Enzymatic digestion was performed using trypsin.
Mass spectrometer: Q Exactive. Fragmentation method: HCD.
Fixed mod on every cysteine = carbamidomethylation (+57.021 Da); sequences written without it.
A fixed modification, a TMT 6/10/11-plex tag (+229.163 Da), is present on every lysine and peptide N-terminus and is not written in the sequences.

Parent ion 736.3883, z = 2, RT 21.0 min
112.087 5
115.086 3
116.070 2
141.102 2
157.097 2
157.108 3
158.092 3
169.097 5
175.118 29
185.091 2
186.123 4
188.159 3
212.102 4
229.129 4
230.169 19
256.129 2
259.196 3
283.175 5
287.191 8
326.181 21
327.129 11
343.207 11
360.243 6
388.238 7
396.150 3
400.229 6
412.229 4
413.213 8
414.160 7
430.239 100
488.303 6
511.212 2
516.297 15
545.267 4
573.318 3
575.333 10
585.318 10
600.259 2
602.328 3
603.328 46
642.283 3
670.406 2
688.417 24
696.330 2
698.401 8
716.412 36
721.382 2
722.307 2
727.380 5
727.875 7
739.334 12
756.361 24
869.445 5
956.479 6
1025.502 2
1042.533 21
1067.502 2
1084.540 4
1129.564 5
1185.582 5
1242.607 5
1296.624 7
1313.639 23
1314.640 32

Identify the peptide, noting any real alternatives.
GTQSIPNDSPAR - near certain, 99%

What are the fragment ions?
y1 = 175.118 | y3 = 343.207 | y4 = 430.239 | y5 = 545.267 | y7 = 756.361 | y8 = 869.445 | y9 = 956.479 | y10 = 1084.540 | y11 = 1185.582 | b1 = 287.191 | b2 = 388.238 | b3 = 516.297 | b4 = 603.328 | b5 = 716.412 | b8 = 1042.533 | b9 = 1129.564 | y1-H2O = 157.108 | y1-NH3 = 158.092 | y2-NH3 = 229.129 | y3-NH3 = 326.181 | y4-H2O = 412.229 | y4-NH3 = 413.213 | y6-NH3 = 642.283 | y7-NH3 = 739.334 | y10-NH3 = 1067.502 | b4-H2O = 585.318 | b5-H2O = 698.401 | b8-NH3 = 1025.502 | a1 = 259.196 | a2 = 360.243 | a3 = 488.303 | a4 = 575.333 | a5 = 688.417 | prec-H2O 2+ = 727.380 | prec-NH3 2+ = 727.875 | internal-PA-CO = 141.102 | internal-SP-CO = 157.097 | internal-PA = 169.097 | internal-SP = 185.091 | internal-PN = 212.102 | internal-SPA = 256.129 | internal-PND = 327.129 | internal-PNDS = 414.160 | internal-PNDSP = 511.212 | R-NH3 immonium = 112.087 | whole tag = 230.169